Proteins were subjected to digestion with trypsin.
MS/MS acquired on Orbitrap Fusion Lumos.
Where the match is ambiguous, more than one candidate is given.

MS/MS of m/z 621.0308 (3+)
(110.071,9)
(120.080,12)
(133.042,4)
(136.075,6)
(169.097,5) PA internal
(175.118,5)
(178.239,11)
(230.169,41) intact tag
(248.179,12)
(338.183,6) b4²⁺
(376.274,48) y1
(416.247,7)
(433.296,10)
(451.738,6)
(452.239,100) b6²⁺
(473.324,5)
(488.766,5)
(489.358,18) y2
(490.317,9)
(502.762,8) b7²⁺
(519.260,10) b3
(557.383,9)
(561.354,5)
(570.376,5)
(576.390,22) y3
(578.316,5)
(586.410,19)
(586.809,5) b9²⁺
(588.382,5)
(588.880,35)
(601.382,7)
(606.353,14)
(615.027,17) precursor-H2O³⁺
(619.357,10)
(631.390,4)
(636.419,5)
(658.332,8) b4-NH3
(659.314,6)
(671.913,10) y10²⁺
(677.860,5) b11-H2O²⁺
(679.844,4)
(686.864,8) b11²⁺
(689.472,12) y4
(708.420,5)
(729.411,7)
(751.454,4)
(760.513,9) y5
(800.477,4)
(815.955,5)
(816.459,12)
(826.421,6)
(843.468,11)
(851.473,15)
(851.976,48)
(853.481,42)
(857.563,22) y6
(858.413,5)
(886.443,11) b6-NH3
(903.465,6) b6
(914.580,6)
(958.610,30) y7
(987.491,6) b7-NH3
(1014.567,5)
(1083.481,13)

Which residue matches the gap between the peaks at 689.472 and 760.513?
The two peaks differ by 71.041; this matches alanine (A), residue mass 71.037.

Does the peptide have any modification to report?
Yes. Modification entry: a TMT 6/10/11-plex tag on the N-terminus and a TMT 6/10/11-plex tag on K13.

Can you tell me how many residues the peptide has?
Residue count: 13.

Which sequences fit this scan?
1) (+229.16)-SSDRLDTPALSLK(+229.16) (confidence 99%)

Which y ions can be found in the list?
y1, y2, y3, y4, y5, y6, y7 and y10.

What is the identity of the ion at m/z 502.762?
The ion observed at m/z 502.762 is b7²⁺. It represents the first 7 residues (SSDRLDT), charge 2+.